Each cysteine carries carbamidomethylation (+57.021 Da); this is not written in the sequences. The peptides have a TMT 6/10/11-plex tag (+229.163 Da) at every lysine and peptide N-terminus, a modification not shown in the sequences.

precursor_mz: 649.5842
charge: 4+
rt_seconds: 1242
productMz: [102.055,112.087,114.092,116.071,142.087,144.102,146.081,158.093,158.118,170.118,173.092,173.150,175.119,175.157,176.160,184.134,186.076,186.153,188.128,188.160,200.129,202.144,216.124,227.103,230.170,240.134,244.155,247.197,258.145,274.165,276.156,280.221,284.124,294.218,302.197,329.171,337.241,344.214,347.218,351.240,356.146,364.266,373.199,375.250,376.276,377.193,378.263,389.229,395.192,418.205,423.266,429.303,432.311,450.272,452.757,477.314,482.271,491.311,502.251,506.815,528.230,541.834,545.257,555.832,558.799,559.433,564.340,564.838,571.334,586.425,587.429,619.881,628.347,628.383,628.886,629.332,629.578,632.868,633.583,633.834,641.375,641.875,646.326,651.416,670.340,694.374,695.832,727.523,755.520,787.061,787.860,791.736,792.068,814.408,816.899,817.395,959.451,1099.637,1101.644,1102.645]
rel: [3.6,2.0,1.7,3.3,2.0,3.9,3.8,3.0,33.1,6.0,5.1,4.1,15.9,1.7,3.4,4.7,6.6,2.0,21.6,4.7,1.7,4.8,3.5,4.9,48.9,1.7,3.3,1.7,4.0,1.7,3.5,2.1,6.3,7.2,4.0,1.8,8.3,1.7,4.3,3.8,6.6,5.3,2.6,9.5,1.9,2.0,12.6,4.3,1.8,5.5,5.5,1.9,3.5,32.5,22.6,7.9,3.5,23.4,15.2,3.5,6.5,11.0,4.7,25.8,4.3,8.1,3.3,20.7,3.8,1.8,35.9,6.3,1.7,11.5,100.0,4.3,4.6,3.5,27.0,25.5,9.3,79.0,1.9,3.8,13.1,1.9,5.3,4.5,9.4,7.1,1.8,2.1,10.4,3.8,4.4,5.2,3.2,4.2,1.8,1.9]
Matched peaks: 175.12 [y(1) +R]; 418.21 [y(3) +NE]; 452.76 [y(5)++ +KE]; 558.80 [y(7)++ +PD]; 695.83 [y(9)++ +NC]; 816.90 [y(11)++ +LE]; 344.21 [b(1) +N]; 351.24 [b(2)++ +K]; 482.27 [b(4)++ +M(ox)D]; 158.09 [y(1)-NH3]; 633.58 [prec-CH4SO++++]; 102.06 [immonium E]; 112.09 [immonium R-NH3]; 230.17 [cleaved tag]; 633.83 [prec-CH4SO++++ M+1]; 817.40 [y(11)++ M+1]
Match: NKM(ox)DLENCPDKENER, strong
Elemental formula: C98[13C]12H182N27[15N]3O37S2; Theoretical neutral mass: 2594.3037 Da; Precursor mass error: +1.5 ppm; Matched intensity: 20%; Species: Mus musculus; Precursor neutral mass: 2594.308 Da; Stretches of unproven order: M3-D4, L5-E6, N7-C8, P9-D10, K11-E12, N13-E14

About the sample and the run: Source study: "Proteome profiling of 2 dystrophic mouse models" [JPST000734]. The sample analysed here came from Mus musculus. Conditions of this sample: strain: C57BL/6 background; material: tibialis anterior muscle; health: mixed: healthy and Duchenne muscular dystrophy models; time: 80 weeks of age; multiplexed genotypes: wild type, mdx, mdx52 (3 mice each); fraction: IEF fraction 58. Protein digestion was performed with trypsin. Which instrument and fragmentation? Q Exactive and HCD.